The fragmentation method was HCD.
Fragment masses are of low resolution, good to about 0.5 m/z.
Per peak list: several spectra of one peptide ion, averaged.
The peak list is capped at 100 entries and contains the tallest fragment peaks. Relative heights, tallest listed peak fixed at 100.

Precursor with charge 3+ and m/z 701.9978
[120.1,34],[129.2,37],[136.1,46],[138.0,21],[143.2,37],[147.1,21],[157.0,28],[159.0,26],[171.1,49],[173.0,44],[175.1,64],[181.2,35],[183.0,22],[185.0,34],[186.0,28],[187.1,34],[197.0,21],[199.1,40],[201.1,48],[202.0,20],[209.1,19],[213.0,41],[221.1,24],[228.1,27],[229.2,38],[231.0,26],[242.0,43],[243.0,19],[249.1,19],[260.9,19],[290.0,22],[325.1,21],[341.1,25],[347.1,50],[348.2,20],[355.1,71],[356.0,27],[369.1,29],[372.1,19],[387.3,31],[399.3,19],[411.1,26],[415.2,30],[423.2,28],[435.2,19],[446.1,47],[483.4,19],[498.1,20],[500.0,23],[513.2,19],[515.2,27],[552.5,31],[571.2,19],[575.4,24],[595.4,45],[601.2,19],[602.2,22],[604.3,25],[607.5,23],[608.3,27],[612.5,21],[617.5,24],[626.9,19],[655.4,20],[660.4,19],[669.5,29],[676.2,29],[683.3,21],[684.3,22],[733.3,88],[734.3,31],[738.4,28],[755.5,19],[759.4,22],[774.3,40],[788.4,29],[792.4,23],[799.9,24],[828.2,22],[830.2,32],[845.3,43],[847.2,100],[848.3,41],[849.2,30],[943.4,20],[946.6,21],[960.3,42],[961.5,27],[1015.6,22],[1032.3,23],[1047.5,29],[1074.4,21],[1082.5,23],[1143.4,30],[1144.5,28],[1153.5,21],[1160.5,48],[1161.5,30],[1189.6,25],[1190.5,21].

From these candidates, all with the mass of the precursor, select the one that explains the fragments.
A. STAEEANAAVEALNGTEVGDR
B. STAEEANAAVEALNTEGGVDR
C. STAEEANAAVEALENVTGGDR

(A)
Ion types: b and y; matched: 13 for A, 10 for B and 10 for C.

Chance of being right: 99%
Peak annotations: 175.1 -> y1+; 290.0 -> y2+; 347.1 -> y3+; 446.1 -> y4+; 676.2 -> y6+; 733.3 -> y7+; 847.2 -> y8+; 960.3 -> y9+; 1160.5 -> y11+; 774.3 -> b8+; 845.3 -> b9+; 157.0 -> y1-H2O+; 943.4 -> y9-NH3+; 242.0 -> b3-H2O+; 571.2 -> b6-H2O+; 734.3 -> y7+ M+1; 848.3 -> y8+ M+1; 961.5 -> y9+ M+1; 1161.5 -> y11+ M+1